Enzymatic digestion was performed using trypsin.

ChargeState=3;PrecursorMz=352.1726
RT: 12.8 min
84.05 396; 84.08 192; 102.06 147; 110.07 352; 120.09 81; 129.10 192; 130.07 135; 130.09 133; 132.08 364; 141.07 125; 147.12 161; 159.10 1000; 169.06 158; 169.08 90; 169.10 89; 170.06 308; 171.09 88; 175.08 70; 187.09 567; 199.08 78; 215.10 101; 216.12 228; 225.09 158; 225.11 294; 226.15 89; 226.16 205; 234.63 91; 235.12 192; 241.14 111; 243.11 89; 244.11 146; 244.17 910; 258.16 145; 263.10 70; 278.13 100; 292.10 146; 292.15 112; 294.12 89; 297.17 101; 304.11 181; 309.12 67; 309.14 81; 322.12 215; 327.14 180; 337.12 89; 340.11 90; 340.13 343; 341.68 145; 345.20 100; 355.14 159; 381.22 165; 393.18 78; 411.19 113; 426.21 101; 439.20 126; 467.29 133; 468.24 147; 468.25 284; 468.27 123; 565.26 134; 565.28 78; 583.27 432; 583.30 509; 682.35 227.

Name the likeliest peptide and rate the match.
EGWVDSHPK
Chance of being right: 0.99

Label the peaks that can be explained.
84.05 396 n/a; 84.08 192 n/a; 102.06 147 n/a; 110.07 352 immonium H; 120.09 81 n/a; 129.10 192 y1-H2O; 130.07 135 n/a; 130.09 133 y1-NH3; 132.08 364 n/a; 141.07 125 n/a; 147.12 161 n/a; 159.10 1000 n/a; 169.06 158 b2-H2O; 169.08 90 n/a; 169.10 89 n/a; 170.06 308 n/a; 171.09 88 n/a; 175.08 70 n/a; 187.09 567 n/a; 199.08 78 n/a; 215.10 101 n/a; 216.12 228 n/a; 225.09 158 n/a; 225.11 294 n/a; 226.15 89 n/a; 226.16 205 n/a; 234.63 91 y4 2+; 235.12 192 n/a; 241.14 111 n/a; 243.11 89 n/a; 244.11 146 n/a; 244.17 910 y2; 258.16 145 n/a; 263.10 70 n/a; 278.13 100 n/a; 292.10 146 n/a; 292.15 112 y5 2+; 294.12 89 n/a; 297.17 101 n/a; 304.11 181 n/a; 309.12 67 n/a; 309.14 81 n/a; 322.12 215 n/a; 327.14 180 n/a; 337.12 89 n/a; 340.11 90 n/a; 340.13 343 n/a; 341.68 145 y6 2+; 345.20 100 n/a; 355.14 159 b3-H2O; 381.22 165 y3; 393.18 78 n/a; 411.19 113 n/a; 426.21 101 y7-NH3 2+; 439.20 126 n/a; 467.29 133 n/a; 468.24 147 n/a; 468.25 284 y4; 468.27 123 n/a; 565.26 134 n/a; 565.28 78 y5-H2O; 583.27 432 y5; 583.30 509 n/a; 682.35 227 y6.

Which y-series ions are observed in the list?
y2, y3, y4, y5 and y6.

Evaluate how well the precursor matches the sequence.
Taking 352.1699 as the calculated m/z, the error equals +7.6 ppm.

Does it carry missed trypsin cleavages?
Zero missed sites.

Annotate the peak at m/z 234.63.
The signal at m/z 234.63 is annotated y4 2+: the last 4 residues (SHPK), charge 2+.